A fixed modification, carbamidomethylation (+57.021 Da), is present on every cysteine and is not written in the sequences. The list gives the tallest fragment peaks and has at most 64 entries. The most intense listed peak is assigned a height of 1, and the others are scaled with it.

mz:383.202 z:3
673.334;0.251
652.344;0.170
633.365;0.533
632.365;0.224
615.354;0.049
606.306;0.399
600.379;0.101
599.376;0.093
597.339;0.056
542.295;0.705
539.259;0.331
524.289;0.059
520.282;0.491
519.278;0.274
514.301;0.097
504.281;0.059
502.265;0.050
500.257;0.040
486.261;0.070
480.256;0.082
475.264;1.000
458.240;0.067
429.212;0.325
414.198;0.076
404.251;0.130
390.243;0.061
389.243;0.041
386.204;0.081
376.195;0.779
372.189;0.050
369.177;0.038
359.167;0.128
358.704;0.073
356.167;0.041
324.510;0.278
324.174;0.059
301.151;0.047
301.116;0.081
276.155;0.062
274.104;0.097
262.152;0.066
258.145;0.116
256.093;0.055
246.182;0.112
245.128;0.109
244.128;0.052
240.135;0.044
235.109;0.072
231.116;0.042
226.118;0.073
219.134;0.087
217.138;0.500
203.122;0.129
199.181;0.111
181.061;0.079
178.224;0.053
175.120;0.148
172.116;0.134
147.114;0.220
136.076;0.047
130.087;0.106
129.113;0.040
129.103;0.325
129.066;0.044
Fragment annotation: 475.264 y(4), 376.195 y(3), 542.295 b(6), 606.306 y(5), 429.212 b(5), 673.334 b(7), 175.120 y(1), 203.122 MV-CO internal, 359.167 y(3)-NH3, 245.128 y(2)-NH3, 514.301 a(6), 301.116 N[+0.9840]GAG internal, 226.118 b(2)-H2O, 458.240 y(4)-NH3, 262.152 y(2), 524.289 b(6)-H2O, 244.128 b(2), 372.189 b(4), 301.151 b(3), 129.066 GA internal, 231.116 MV internal, 129.113 Imm-R
Peptide: KN[+0.9840]GAGLMVNSR
Reliability: very high
Chemical formula: C46H82N16O16S
Calculated mass: 1146.5815 Da
Share of listed intensity explained: 45%
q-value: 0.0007
Taxon: Mus musculus
Observed mass: 1146.584 Da

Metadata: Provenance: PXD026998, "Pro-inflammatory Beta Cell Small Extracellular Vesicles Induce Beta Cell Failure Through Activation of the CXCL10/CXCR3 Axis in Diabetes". Organism of origin: Mus musculus. Experimental condition: strain: MIN6; material: small extracellular vesicles from beta cells. Peptides were produced with trypsin as the protease. Recorded with HCD fragmentation (instrument: Orbitrap Fusion Lumos).